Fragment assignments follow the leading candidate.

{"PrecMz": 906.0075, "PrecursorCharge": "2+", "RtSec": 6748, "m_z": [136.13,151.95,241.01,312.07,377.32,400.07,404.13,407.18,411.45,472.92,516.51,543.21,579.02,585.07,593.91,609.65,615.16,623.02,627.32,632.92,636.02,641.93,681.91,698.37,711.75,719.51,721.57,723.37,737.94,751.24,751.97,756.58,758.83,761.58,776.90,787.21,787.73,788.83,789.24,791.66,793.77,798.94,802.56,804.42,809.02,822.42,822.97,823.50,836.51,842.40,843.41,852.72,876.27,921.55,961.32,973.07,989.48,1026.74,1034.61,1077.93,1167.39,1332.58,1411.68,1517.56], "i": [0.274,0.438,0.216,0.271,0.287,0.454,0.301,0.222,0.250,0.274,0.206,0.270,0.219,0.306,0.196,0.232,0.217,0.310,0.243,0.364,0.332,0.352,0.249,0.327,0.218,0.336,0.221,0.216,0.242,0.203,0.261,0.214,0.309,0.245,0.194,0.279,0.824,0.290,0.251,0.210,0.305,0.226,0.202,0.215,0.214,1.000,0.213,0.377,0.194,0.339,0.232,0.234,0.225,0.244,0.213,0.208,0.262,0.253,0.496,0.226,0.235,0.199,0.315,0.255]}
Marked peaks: y3 +PQR (400.07), y7 (822.42), y8 +V (921.55), y9 +I (1034.61), y14++ (842.40), b4 (404.13), b9 (989.48), b13 (1411.68), y7-H2O (804.42)
ID: AGKFDEEIVPVLIPQR
Confidence in the match: 90%
PTMs: none
Formula: C83H135N21O24
Protein match: Acetyl-CoA acetyltransferase (phaA, P14611)
Location: 192-207
Taxon: Cupriavidus necator
Observed mass: 1810.000 Da

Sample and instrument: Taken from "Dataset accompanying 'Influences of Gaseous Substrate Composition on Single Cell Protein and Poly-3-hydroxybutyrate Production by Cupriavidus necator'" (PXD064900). The sample was obtained from Cupriavidus necator H16. Experimental condition: strain: H16 (ATCC 17699); material: cell pellet; medium: defined minimal medium DSM 55 modified. Peptides were generated by digestion with trypsin. MS used: Orbitrap Fusion Lumos. Low-resolution MS/MS; allow 0.5 m/z on fragment masses.